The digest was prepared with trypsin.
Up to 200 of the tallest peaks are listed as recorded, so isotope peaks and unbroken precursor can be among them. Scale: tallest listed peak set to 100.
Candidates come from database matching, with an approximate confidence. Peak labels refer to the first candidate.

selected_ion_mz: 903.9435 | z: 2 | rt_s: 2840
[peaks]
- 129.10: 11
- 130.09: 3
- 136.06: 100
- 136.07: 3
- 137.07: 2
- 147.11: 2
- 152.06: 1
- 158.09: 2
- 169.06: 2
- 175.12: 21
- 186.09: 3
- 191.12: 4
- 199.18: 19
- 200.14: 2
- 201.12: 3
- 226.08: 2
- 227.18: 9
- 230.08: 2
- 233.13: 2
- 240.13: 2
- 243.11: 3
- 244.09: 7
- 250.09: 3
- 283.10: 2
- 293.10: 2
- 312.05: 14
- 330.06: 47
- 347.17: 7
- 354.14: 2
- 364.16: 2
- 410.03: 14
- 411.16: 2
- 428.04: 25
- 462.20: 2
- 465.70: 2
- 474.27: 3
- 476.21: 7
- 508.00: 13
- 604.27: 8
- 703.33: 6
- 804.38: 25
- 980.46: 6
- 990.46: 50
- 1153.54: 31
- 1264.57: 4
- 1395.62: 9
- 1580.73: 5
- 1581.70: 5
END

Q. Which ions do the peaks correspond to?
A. y1 +R 175.12, y3 +GD 347.17, y4 +E 476.21, y5 +Q 604.27, y6 +V 703.33, y7 +T 804.38, y8 +W 990.46, y9 +Y 1153.54, y11 +NQ 1395.62, b2 +LI 227.18, y1-NH3 158.09, y10-NH3 1264.57, a2 199.18, internal GQ 186.09, internal TV 201.12, internal QN 243.11, imm Y 136.07

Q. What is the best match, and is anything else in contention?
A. {"LIGQNQYWTVQEGDR": "99%"}

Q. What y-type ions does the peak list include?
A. y1, y3, y4, y5, y6, y7, y8, y9 and y11.

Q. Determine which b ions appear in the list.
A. b2.

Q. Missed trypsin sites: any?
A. None were missed.